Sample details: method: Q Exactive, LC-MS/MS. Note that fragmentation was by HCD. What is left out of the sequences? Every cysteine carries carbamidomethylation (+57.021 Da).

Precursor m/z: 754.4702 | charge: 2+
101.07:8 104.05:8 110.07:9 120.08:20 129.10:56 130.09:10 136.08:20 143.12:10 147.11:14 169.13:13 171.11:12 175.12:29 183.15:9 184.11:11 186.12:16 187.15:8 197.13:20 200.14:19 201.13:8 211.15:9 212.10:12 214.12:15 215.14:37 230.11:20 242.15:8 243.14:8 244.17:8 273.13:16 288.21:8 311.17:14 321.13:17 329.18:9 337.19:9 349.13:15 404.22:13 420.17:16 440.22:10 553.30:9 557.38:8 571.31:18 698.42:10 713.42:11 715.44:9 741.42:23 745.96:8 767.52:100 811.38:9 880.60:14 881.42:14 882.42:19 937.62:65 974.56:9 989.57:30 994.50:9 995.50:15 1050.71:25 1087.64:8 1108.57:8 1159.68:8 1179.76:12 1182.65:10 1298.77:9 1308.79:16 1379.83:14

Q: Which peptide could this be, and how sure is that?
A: KAEELGLPILGVLR (99%)

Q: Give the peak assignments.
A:
m/z 175.12: y1
m/z 288.21: y2
m/z 557.38: y5
m/z 767.52: y7
m/z 880.60: y8
m/z 937.62: y9
m/z 1050.71: y10
m/z 1179.76: y11
m/z 1308.79: y12
m/z 1379.83: y13
m/z 200.14: b2
m/z 329.18: b3
m/z 571.31: b5
m/z 741.42: b7
m/z 311.17: b3-H2O
m/z 440.22: b4-H2O
m/z 553.30: b5-H2O
m/z 713.42: a7
m/z 745.96: precursor-NH3(2+)